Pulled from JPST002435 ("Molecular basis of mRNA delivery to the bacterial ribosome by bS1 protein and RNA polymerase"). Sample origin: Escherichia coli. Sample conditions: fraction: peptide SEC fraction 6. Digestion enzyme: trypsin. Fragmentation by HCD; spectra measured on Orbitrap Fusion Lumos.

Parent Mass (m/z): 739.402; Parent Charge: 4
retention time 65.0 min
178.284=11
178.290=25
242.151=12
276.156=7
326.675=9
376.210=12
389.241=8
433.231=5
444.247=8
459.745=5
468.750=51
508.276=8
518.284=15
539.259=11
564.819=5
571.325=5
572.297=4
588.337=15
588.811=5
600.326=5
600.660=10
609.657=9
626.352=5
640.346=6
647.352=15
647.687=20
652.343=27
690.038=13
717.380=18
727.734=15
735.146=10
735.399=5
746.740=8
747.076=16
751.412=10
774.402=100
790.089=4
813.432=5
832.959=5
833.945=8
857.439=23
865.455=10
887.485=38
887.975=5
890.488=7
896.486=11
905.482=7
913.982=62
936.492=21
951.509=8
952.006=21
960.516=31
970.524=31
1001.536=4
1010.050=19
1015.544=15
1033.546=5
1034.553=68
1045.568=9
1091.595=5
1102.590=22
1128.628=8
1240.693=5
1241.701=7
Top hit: HTGSK(+27.99)LVNAVQQDVHAILQLGEAQIEK (65%); else (+27.99)-HTGSKLVNAVQQDVHAILQLGEAQIEK (10%); else HT(+27.99)GSKLVNAVQQDVHAILQLGEAQIEK (5%); else HTGS(+27.99)KLVNAVQQDVHAILQLGEAQIEK (5%)
The peaks do not settle the modification site.
Organism: Escherichia coli
Explained peaks under the best match:
* 242.151 = int(LQ)
* 276.156 = y2
* 326.675 = b6 2+
* 376.210 = b7 2+
* 389.241 = y3
* 433.231 = b8 2+
* 444.247 = y8 2+
* 459.745 = b9-H2O 2+
* 468.750 = b9 2+
* 508.276 = y9 2+
* 518.284 = b10 2+
* 539.259 = b5
* 564.819 = y10 2+
* 588.337 = y5
* 609.657 = b17 3+
* 647.352 = b18 3+
* 647.687 = b18 3+ isotope
* 652.343 = b6
* 690.038 = b19 3+
* 717.380 = y6
* 727.734 = b20 3+
* 735.146 = precursor-NH3 4+
* 735.399 = y20 3+
* 746.740 = b21 3+
* 747.076 = b21 3+ isotope
* 751.412 = b7
* 774.402 = y7
* 813.432 = b23 3+
* 857.439 = b16 2+
* 865.455 = b8
* 887.485 = y8
* 887.975 = y16-NH3 2+
* 896.486 = y16 2+
* 913.982 = b17 2+
* 936.492 = b9
* 951.509 = y17-H2O 2+
* 952.006 = y17-NH3 2+
* 960.516 = y17 2+
* 970.524 = b18 2+
* 1001.536 = y18-NH3 2+
* 1010.050 = y18 2+
* 1015.544 = y9
* 1034.553 = b19 2+
* 1045.568 = y19 2+
* 1102.590 = y20 2+
* 1128.628 = y10